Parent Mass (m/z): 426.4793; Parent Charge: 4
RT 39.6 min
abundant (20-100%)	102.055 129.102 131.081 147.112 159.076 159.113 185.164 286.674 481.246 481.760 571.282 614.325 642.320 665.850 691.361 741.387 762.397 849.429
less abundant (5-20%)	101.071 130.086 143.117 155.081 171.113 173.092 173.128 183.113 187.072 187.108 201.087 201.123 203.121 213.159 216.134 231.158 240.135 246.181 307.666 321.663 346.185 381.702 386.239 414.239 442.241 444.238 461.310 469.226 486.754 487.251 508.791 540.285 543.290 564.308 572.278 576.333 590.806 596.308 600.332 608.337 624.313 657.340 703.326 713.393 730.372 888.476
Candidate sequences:
  VRGEEAVISADDSKVK (99%)
Mods: none; Formula: C71H123N21O27; Mass error: -1.0 ppm; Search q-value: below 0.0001; Protein's organism: Bacteroides intestinalis
Peak labels:
| m/z | ion |
|---|---|
| 102.055 | imm(E) |
| 129.102 | y1-H2O |
| 130.086 | y1-NH3 |
| 131.081 | internal SA-CO |
| 143.117 | internal AV-CO |
| 147.112 | y1 |
| 159.076 | internal SA |
| 171.113 | internal AV |
| 173.092 | internal EA-CO |
| 173.128 | internal IS-CO |
| 183.113 | internal IS-H2O |
| 185.164 | internal VI-CO |
| 187.072 | internal GE |
| 201.087 | internal EA |
| 201.123 | internal IS |
| 213.159 | internal VI |
| 216.134 | internal SK |
| 231.158 | y4++ |
| 246.181 | y2 |
| 321.663 | b6++ |
| 346.185 | y6++ |
| 381.702 | y7++ |
| 442.241 | b4 |
| 461.310 | y4 |
| 481.760 | y9++ |
| 543.290 | a5 |
| 571.282 | b5 |
| 576.333 | y5 |
| 614.325 | a6 |
| 624.313 | b6-H2O |
| 642.320 | b6 |
| 691.361 | y6 |
| 713.393 | a7 |
| 741.387 | b7 |
| 762.397 | y7 |
| 849.429 | y8 |

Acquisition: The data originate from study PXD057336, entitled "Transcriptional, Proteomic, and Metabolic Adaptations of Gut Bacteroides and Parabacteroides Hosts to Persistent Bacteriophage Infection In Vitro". The protein sample was treated with trypsin for digestion. Mass spectrometer: Orbitrap Exploris 480. Fragmentation method: HCD.